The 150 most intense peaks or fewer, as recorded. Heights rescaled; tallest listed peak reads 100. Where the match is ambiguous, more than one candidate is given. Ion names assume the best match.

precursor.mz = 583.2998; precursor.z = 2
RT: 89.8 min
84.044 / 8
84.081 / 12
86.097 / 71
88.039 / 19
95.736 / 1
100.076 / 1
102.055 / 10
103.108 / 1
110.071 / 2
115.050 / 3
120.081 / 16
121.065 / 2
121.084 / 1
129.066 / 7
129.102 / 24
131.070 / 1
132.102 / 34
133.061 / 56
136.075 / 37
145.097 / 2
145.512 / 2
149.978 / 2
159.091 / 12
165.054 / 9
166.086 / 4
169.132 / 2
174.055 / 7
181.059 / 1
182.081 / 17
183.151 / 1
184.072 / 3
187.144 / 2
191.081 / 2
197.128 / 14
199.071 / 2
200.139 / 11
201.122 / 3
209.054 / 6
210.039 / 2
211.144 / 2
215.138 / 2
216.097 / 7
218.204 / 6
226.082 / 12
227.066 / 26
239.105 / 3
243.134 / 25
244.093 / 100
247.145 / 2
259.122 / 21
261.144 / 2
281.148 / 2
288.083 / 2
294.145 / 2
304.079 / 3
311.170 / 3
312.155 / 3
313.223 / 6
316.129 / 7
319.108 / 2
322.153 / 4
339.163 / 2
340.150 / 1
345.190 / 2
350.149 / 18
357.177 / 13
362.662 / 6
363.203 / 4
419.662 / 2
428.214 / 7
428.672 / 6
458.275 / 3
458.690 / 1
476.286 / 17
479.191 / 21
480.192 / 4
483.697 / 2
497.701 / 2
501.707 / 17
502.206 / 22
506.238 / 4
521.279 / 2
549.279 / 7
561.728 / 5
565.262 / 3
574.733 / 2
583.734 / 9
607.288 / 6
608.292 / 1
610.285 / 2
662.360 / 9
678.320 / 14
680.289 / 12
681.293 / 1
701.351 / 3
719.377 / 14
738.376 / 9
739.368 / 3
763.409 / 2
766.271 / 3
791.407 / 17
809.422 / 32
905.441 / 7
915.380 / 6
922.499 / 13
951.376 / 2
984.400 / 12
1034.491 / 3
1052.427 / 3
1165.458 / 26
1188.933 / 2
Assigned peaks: 132.102 [y1+] | 261.144 [y2+] | 610.285 [y4+] | 738.376 [y5+] | 809.422 [y6+] | 922.499 [y7+] | 244.093 [b2+] | 357.177 [b3+] | 428.214 [b4+] | 719.377 [b6+] | 905.441 [b7+] | 1034.491 [b8+] | 243.134 [y2-H2O+] | 791.407 [y6-H2O+] | 226.082 [b2-H2O+] | 227.066 [b2-NH3+] | 339.163 [b3-H2O+] | 340.150 [b3-NH3+] | 701.351 [b6-H2O+] | 88.039 [a1+] | 216.097 [a2+] | 200.139 [int(AK)] | 313.223 [int(IAK)] | 316.129 [int(WE)] | 322.153 [int(YW-CO)] | 350.149 [int(YW)] | 363.203 [int(AKY)] | 476.286 [int(IAKY)] | 479.191 [int(YWE)] | 549.279 [int(AKYW)] | 607.288 [int(KYWE)] | 84.044 [immonium E-H2O] | 84.081 [immonium K-NH3] | 86.097 [immonium L/I] | 102.055 [immonium E] | 136.075 [immonium Y] | 159.091 [immonium W] | 480.192 [int(YWE) iso1] | 608.292 [int(KYWE) iso1]
Match: DQIAKYWEL
Reliability: almost certain
Could also be: none
PTMs: none
Elemental formula: C55H80N12O16
Precursor error: +3.0 ppm
Intensity explained: 58%
Cleavages seen: 7 of 8
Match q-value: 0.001
Source protein: Lysine-specific demethylase 5B (KDM5B, Q9UGL1)
Position in protein: 105-113
Protein's organism: Homo sapiens
Measured neutral mass: 1164.585 Da
Stretches of unproven order: D1-Q2

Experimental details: Source species: Homo sapiens. Experimental condition: extract: MHC class I immunoprecipitated peptides. No protease digestion was performed before the peptides were measured. Instrument | orbitrap.